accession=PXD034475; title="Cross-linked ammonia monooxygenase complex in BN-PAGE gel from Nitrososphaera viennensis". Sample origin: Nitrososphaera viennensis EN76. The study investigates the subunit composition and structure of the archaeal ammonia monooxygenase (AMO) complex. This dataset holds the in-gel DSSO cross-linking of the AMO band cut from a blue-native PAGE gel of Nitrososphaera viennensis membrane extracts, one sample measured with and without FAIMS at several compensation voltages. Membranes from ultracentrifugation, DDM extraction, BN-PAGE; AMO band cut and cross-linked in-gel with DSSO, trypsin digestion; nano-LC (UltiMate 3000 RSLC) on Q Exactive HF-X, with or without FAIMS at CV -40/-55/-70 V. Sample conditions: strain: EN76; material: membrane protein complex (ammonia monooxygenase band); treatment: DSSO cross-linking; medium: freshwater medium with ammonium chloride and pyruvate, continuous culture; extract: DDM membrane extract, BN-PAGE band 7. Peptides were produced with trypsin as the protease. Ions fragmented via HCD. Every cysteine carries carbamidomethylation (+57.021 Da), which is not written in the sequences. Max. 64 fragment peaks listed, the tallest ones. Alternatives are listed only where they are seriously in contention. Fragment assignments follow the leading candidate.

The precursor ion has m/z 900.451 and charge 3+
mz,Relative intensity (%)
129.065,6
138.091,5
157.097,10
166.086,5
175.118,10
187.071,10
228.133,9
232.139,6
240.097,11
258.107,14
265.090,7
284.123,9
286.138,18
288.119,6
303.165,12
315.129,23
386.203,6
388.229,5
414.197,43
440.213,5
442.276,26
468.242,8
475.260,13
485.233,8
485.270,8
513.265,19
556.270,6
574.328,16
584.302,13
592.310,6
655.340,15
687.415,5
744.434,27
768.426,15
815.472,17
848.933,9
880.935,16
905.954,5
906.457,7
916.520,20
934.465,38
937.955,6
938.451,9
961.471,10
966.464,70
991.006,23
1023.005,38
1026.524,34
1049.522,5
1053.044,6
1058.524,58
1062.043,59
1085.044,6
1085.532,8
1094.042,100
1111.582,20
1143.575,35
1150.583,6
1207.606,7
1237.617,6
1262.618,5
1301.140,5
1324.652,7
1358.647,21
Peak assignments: nothing assigned
Interpretation: unidentified
Precursor neutral mass: 2698.331 Da